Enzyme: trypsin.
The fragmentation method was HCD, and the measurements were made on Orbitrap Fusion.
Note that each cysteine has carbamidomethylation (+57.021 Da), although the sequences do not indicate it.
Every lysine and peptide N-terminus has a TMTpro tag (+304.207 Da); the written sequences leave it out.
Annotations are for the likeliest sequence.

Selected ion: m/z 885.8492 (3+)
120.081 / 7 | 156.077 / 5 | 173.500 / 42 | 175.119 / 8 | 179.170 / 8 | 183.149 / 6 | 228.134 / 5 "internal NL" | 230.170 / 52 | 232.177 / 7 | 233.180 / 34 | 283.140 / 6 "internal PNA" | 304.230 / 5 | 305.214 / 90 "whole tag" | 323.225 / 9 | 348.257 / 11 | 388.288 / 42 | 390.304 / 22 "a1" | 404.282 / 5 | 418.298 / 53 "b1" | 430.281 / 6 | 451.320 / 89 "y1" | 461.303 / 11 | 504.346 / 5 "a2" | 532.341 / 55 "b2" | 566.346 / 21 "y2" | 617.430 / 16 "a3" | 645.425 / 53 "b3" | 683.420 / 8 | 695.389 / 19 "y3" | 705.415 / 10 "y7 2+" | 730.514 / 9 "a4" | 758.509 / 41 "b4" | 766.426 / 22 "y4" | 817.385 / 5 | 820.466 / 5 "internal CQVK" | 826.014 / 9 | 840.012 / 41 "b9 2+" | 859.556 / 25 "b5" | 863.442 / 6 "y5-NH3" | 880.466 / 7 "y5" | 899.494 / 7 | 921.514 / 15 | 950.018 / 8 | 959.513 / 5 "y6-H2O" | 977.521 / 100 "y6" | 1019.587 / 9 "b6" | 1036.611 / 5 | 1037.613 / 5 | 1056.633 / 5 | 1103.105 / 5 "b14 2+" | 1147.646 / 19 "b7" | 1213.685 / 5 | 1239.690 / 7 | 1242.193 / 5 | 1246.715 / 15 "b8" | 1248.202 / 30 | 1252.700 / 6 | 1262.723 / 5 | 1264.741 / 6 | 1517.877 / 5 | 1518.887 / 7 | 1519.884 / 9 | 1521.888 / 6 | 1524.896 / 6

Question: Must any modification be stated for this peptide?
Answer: Nope.

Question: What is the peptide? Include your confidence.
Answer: LNLLTCQVKPNAEDK
Chance of being right: 99%
Other contenders: none close

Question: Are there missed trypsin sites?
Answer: Count: 0.

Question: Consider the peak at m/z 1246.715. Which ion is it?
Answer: Ion: b8. m/z: 1246.715. Corresponds to the first 8 residues (LNLLTCQV), charge 1+.

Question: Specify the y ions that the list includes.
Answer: y1, y2, y3, y4, y5, y6 and y7.